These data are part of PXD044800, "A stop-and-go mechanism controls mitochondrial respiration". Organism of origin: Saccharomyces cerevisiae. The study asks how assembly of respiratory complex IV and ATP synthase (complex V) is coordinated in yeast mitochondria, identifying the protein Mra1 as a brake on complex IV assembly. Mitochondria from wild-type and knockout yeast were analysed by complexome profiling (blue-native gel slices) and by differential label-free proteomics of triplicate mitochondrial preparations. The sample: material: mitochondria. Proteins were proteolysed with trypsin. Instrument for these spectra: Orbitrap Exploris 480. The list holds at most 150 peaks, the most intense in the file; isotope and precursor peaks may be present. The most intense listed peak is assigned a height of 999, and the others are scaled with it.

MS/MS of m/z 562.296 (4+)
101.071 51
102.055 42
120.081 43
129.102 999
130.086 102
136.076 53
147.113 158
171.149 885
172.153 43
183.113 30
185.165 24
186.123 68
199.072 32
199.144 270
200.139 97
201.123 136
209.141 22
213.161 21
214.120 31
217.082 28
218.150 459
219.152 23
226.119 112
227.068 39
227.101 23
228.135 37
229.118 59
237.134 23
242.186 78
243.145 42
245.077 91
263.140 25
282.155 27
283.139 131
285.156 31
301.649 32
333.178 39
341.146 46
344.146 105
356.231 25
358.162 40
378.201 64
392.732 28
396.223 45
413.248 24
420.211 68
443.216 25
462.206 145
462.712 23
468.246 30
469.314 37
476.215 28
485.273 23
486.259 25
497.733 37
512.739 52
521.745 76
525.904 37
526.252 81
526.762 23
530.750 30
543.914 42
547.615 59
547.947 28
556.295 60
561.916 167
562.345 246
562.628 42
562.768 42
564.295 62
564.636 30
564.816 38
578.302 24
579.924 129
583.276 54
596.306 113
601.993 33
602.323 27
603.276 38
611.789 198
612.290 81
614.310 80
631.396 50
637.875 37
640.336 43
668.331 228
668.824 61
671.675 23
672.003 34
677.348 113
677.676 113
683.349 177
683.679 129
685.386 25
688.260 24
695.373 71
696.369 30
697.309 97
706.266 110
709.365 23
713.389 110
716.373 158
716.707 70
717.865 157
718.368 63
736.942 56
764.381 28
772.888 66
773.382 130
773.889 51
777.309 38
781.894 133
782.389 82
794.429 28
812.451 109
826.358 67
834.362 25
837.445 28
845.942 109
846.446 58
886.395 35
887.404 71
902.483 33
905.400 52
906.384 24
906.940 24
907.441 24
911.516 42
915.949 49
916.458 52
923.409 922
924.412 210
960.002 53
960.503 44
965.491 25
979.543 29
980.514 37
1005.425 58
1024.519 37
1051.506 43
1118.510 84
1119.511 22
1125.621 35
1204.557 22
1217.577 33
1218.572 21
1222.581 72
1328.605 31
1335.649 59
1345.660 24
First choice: VVEDLKQVLGNKPENYSDAK
Est. probability: 99%
Modifications: none
Elemental formula: C98H160N26O34
Calculated monoisotopic mass: 2245.1590 Da
Bond coverage: 18 of 19
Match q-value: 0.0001
Observed mass: 2245.155 Da
Order not fixed by the main ion series: G10-N11
Peaks accounted for:
- imm(Q), 101.07
- imm(E), 102.06
- y1-H2O, 129.10
- y1-NH3, 130.09
- imm(Y), 136.08
- y1, 147.11
- a2, 171.15
- a2 13C, 172.15
- internal-VL-CO, 185.17
- b2, 199.14
- y2-H2O, 200.14
- y2-NH3, 201.12
- internal-VL, 213.16
- internal-ED-CO, 217.08
- y2, 218.15
- y2 13C, 219.15
- internal-ED-H2O, 227.07
- internal-PE, 227.10
- internal-QV, 228.14
- internal-VE, 229.12
- internal-LK, 242.19
- internal-NK, 243.15
- internal-ED, 245.08
- internal-LGN, 285.16
- y3, 333.18
- internal-PEN, 341.15
- internal-VED, 344.15
- internal-KQV, 356.23
- internal-EDL, 358.16
- internal-LGNK, 413.25
- y4, 420.21
- b4, 443.22
- y8²⁺, 462.21
- y8²⁺ 13C, 462.71
- internal-LKQV, 469.31
- internal-DLKQ, 485.27
- internal-EDLK, 486.26
- y9²⁺, 526.25
- b5, 556.30
- y15³⁺, 564.30
- y5, 583.28
- y16³⁺, 601.99
- y16³⁺ 13C, 602.32
- y11-NH3²⁺, 603.28
- y11²⁺, 611.79
- y11²⁺ 13C, 612.29
- y17³⁺, 640.34
- y12²⁺, 668.33
- y18³⁺, 683.35
- y18³⁺ 13C, 683.68
- y6, 697.31
- internal-PENYSD, 706.27
- y19³⁺, 716.37
- y19³⁺ 13C, 716.71
- y13²⁺, 717.87
- y13²⁺ 13C, 718.37
- y14-H2O²⁺, 772.89
- y14-NH3²⁺, 773.38
- y14-NH3²⁺ 13C, 773.89
- y14²⁺, 781.89
- y14²⁺ 13C, 782.39
- b7, 812.45
- y7, 826.36
- y15²⁺, 845.94
- y15²⁺ 13C, 846.45
- y16²⁺, 902.48
- y8-H2O, 905.40
- y8-NH3, 906.38
- b8, 911.52
- y8, 923.41
- y8 13C, 924.41
- y17²⁺, 960.00
- y17²⁺ 13C, 960.50
- y18²⁺, 1024.52
- y9, 1051.51
- y11-H2O, 1204.56
- y11, 1222.58
- y12, 1335.65